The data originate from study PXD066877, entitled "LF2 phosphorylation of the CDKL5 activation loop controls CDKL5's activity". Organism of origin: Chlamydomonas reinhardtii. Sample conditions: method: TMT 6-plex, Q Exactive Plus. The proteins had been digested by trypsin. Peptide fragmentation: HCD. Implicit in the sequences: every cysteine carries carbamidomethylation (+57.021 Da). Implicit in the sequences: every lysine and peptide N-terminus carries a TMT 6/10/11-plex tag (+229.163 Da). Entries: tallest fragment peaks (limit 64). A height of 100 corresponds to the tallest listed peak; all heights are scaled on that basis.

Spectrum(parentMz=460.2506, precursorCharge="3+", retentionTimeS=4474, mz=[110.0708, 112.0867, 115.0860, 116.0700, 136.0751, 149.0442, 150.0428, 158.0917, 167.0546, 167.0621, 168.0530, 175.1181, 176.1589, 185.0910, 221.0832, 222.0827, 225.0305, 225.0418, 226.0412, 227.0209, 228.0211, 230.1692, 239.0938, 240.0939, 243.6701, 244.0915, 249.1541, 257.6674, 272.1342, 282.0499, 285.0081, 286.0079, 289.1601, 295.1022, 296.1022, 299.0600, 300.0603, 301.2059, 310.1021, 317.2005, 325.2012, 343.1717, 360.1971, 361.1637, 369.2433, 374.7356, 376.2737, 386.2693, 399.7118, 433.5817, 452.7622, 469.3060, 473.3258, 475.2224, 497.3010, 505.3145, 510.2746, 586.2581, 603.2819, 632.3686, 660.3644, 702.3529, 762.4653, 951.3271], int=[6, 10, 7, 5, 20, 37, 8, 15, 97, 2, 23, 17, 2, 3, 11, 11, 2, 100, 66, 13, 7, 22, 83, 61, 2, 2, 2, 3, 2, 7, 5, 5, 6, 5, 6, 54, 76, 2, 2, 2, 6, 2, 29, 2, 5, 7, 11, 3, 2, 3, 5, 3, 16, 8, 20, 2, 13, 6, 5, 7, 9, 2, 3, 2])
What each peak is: 175.1181: y1, 289.1601: y3, 360.1971: y4, 475.2224: y5, 603.2819: y6, 702.3529: y7, 386.2693: b1, 257.6674: b2(2+), 452.7622: b5(2+), 510.2746: b6(2+), 158.0917: y1-NH3, 272.1342: y3-NH3, 343.1717: y4-NH3, 586.2581: y6-NH3, 497.3010: b2-NH3, 249.1541: b2-NH3(2+), 660.3644: b3-NH3, 112.0867: imm. R-NH3, 136.0751: imm. Y, 230.1692: tag ion
Candidates, best first: {"RQYVQDAGGR": 0.99}
Modified residues: only the fixed ones | Calculated mass: 1377.7316 Da | Share of listed intensity explained: 20% | Species: Chlamydomonas reinhardtii